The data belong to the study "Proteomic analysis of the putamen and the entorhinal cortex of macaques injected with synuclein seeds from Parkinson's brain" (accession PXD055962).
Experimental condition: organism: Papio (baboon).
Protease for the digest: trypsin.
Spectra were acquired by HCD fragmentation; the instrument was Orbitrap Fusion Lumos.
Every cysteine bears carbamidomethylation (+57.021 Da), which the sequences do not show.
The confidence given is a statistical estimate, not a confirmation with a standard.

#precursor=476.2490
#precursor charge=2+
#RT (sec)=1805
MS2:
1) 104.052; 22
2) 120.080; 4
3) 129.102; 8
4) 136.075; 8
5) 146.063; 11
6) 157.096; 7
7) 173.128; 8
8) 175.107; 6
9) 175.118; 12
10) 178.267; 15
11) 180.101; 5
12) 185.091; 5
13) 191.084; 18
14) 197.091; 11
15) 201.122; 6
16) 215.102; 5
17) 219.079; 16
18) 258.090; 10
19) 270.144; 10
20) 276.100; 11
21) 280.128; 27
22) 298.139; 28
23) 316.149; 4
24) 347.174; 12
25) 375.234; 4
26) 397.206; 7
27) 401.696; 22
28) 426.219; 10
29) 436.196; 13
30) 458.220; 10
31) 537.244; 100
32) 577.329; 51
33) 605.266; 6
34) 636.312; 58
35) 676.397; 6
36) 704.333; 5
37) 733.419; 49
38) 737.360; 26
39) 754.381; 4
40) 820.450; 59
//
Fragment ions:
* 104.052 = imm M
* 175.118 = y1
* 191.084 = a2
* 219.079 = b2
* 258.090 = b3-H2O
* 276.100 = b3
* 375.234 = y3
* 577.329 = y5
* 676.397 = y6
* 733.419 = y7
* 820.450 = y8
Best hit: MSGVTTSLR, 99%
Modified residues: none; Chemical formula: C38H70N12O14S; Monoisotopic mass: 950.4855 Da; Explained intensity: 37%; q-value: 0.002; Stretches of unproven order: S7-L8